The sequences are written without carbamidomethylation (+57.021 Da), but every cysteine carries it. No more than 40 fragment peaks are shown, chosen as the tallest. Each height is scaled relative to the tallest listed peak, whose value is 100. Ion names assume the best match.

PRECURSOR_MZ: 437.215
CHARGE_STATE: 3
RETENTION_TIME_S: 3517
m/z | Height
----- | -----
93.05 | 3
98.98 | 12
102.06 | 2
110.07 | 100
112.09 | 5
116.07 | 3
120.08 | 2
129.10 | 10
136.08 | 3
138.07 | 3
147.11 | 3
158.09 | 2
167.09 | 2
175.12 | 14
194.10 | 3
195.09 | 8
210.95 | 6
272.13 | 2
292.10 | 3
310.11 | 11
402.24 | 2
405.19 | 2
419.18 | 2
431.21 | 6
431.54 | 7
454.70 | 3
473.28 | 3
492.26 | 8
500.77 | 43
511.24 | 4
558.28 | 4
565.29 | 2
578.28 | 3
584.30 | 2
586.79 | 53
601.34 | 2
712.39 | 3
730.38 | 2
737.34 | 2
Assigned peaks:
m/z 175.12: y1+
m/z 402.24: y3+
m/z 473.28: y4+
m/z 601.34: y5+
m/z 730.38: y6+
m/z 500.77: y8++
m/z 558.28: y9++
m/z 586.79: y10++
m/z 195.09: b2+
m/z 310.11: b3+
m/z 419.18: b7++
m/z 454.70: b8++
m/z 511.24: b9++
m/z 158.09: y1-NH3+
m/z 272.13: y2-NH3+
m/z 584.30: y5-NH3+
m/z 712.39: y6-H2O+
m/z 492.26: y8-NH3++
m/z 578.28: y10-NH3++
m/z 292.10: b3-H2O+
m/z 167.09: a2+
m/z 431.21: prec-H2O+++
m/z 431.54: prec-NH3+++
m/z 102.06: imm E
m/z 110.07: imm H
m/z 112.09: imm R-NH3
Ranked matches:
1. HGDNREQALNR (confidence 99%)
PTMs: none
Intensity explained: 85%
Bonds covered: 9 of 10
Taxon: Caenorhabditis elegans
Specificity: one end was not made by the enzyme

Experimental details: Origin (species): Caenorhabditis elegans. Protein digestion was performed with trypsin. Instrument and fragmentation method: Q Exactive HF, HCD.